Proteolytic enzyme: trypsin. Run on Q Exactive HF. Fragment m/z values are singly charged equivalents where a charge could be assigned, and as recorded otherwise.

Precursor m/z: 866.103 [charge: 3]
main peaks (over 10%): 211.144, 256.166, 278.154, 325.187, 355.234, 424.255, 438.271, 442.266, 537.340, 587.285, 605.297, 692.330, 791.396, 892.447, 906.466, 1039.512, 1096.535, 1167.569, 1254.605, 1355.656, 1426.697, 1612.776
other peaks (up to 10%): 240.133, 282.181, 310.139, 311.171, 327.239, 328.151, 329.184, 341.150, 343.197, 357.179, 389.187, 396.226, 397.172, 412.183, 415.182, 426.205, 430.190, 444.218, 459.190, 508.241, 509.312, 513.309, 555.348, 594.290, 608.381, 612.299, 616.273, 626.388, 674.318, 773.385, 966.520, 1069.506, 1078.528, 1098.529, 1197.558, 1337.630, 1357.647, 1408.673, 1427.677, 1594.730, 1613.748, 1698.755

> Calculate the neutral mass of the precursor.
A neutral mass of 2595.287 Da follows from (m/z − 1.00728) × 3.

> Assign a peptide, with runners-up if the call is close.
AAIVSIAGDSVWATSAGFTVSPTEMK
Certainty: 99%

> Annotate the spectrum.
256.166 = b3, 278.154 = y2, 310.139 = PTE-H2O internal, 327.239 = a4, 328.151 = PTE internal, 329.184 = SIAG internal, 355.234 = b4, 357.179 = IAGD internal, 389.187 = y3-H2O, 415.182 = SPTE internal, 424.255 = b5-H2O, 442.266 = b5, 459.190 = PTEM internal, 508.241 = y4, 537.340 = b6-H2O, 555.348 = b6, 587.285 = y5-H2O, 605.297 = y5, 608.381 = b7-H2O, 626.388 = b7, 674.318 = y6-H2O, 692.330 = y6, 773.385 = y7-H2O, 791.396 = y7, 892.447 = y8, 966.520 = b11-H2O, 1039.512 = y9, 1069.506 = y21-NH3^2, 1078.528 = y10-H2O, 1096.535 = y10, 1167.569 = y11, 1254.605 = y12, 1337.630 = y13-H2O, 1355.656 = y13, 1408.673 = y14-H2O, 1426.697 = y14, 1612.776 = y15

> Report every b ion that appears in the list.
b3, b4, b5, b6 and b7.